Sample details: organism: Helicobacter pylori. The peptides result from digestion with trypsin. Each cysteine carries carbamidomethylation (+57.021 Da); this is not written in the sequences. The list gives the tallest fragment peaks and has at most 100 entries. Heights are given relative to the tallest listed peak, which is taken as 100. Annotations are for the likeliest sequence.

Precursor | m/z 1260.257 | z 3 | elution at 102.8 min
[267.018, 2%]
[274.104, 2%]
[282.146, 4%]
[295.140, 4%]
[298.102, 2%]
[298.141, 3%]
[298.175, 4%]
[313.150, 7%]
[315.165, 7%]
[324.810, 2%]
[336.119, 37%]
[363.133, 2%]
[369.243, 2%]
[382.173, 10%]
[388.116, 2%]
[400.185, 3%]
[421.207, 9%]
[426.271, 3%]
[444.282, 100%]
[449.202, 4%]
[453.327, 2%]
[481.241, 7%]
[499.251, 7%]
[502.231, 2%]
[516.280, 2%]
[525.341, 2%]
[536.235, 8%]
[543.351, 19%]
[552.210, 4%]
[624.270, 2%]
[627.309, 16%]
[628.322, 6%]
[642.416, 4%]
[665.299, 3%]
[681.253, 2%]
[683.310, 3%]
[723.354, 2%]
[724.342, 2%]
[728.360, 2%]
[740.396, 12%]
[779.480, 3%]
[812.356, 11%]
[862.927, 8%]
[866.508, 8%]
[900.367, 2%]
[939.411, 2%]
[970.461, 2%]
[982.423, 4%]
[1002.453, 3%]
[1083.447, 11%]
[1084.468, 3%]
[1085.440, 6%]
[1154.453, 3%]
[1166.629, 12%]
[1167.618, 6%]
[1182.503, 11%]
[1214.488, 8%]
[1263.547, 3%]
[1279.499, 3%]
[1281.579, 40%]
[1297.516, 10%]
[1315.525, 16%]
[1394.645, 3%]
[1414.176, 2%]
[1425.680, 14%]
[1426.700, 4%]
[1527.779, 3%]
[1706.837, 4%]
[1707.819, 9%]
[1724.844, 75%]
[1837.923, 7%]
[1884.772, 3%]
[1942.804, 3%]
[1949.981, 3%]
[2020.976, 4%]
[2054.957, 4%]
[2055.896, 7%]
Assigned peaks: 444.282 = y4 | 543.351 = y5 +V | 642.416 = y6 +V | 779.480 = y7 +H | 866.508 = y8 +S | 1166.629 = y11 +GNE | 1425.680 = y14 +GSD | 1724.844 = y17 +PTT | 862.927 = y17 2+ | 1837.923 = y18 +I | 336.119 = b3 +YGD | 449.202 = b4 +L | 536.235 = b5 +S | 683.310 = b6 +F | 812.356 = b7 +E | 1085.440 = b10 +SGE | 1214.488 = b11 +E | 1315.525 = b12 +T | 2054.957 = b19 | 426.271 = y4-H2O | 525.341 = y5-H2O | 1706.837 = y17-H2O | 1707.819 = y17-NH3 | 665.299 = b6-H2O | 1297.516 = b12-H2O | 421.207 = a4 | 274.104 = int ESG | 295.140 = int PSQ-H2O | 298.175 = int PLS | 313.150 = int PSQ | 315.165 = int QSV | 400.185 = int PSQS | 499.251 = int PSQSV | 627.309 = int PSQSVQ
Potential peptides:
1. YGDLSFESGEETPSQSVQIPTTGSDGNESHVVPLSK (fairly high)
Molecular formula: C161H248N42O63; Intensity explained: 69%; Cleavages seen: 17 of 35; Organism: Helicobacter pylori; Precursor neutral mass: 3777.749 Da; Order not fixed by the main ion series: Y1-D3, S8-E10, P13-Q18, P20-T22, G23-D25, G26-E28, P33-K36